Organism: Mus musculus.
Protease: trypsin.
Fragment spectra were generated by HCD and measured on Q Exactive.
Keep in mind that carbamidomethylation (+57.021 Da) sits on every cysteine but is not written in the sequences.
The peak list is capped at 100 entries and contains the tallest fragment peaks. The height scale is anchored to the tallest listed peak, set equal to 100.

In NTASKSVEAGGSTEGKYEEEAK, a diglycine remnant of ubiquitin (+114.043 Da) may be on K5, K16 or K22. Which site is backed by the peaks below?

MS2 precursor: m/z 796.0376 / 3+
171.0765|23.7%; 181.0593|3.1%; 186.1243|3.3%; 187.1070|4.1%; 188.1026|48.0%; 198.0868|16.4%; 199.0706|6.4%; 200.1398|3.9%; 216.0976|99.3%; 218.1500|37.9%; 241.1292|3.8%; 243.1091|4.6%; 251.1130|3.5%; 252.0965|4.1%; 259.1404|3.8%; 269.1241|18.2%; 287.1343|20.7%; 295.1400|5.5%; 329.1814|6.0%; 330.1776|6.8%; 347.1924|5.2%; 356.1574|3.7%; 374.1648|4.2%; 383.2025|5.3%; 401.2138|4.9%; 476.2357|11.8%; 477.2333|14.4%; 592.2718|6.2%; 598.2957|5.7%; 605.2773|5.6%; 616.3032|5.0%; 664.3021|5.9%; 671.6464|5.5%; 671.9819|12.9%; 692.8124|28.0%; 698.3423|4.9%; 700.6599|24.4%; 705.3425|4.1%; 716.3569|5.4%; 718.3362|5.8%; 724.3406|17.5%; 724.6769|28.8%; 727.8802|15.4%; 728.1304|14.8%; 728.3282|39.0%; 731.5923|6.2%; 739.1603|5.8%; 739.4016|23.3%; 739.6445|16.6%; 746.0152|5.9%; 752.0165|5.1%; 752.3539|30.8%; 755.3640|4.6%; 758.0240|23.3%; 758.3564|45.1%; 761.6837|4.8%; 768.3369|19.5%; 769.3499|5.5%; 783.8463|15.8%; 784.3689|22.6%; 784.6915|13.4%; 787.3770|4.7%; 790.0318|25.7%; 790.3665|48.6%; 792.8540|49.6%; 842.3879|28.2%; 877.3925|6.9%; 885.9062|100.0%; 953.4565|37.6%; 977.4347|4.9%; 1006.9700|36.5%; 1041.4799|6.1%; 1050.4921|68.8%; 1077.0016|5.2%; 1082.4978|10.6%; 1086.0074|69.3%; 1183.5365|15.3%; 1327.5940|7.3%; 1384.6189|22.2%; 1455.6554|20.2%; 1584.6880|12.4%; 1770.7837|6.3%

The peptide is NTASK[GG]SVEAGGSTEGKYEEEAK; the site is K5. y14^2+ at 728.3282, y15^2+ at 792.8540 and y17^2+ at 885.9062 can be matched with the modification on K5, but not with it on K16. y14^2+ at 728.3282, y15^2+ at 792.8540 and y17^2+ at 885.9062 will fit K5 but will not fit K22.

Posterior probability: 0.99
Peak annotations:
m/z 186.1243: int. GK
m/z 187.1070: int. SV
m/z 188.1026: a2
m/z 198.0868: b2-H2O
m/z 199.0706: b2-NH3
m/z 200.1398: y2-H2O
m/z 216.0976: b2
m/z 218.1500: y2
m/z 259.1404: a3
m/z 269.1241: b3-H2O
m/z 287.1343: b3
m/z 329.1814: y3-H2O
m/z 330.1776: int. SK[GG]
m/z 347.1924: y3
m/z 356.1574: b4-H2O
m/z 374.1648: b4
m/z 383.2025: int. ASK[GG]-H2O
m/z 401.2138: int. ASK[GG]
m/z 476.2357: y4
m/z 477.2333: y8^2+
m/z 592.2718: y10^2+
m/z 598.2957: b5-H2O
m/z 605.2773: y5
m/z 616.3032: b5
m/z 664.3021: y12^2+
m/z 692.8124: y13^2+
m/z 700.6599: y19^3+
m/z 724.3406: y20^3+
m/z 724.6769: y20^3+ 13C
m/z 728.3282: y14^2+
m/z 758.0240: y21^3+
m/z 758.3564: y21^3+ 13C
m/z 768.3369: y6
m/z 783.8463: y15-H2O^2+
m/z 790.0318: precursor-H2O^3+
m/z 790.3665: precursor-NH3^3+
m/z 792.8540: y15^2+
m/z 842.3879: y16^2+
m/z 877.3925: y17-NH3^2+
m/z 885.9062: y17^2+
m/z 953.4565: y8
m/z 1006.9700: y18^2+
m/z 1041.4799: b10-H2O
m/z 1050.4921: y19^2+
m/z 1077.0016: y20-H2O^2+
m/z 1082.4978: y9
m/z 1086.0074: y20^2+
m/z 1183.5365: y10
m/z 1327.5940: y12
m/z 1384.6189: y13
m/z 1455.6554: y14
m/z 1584.6880: y15
m/z 1770.7837: y17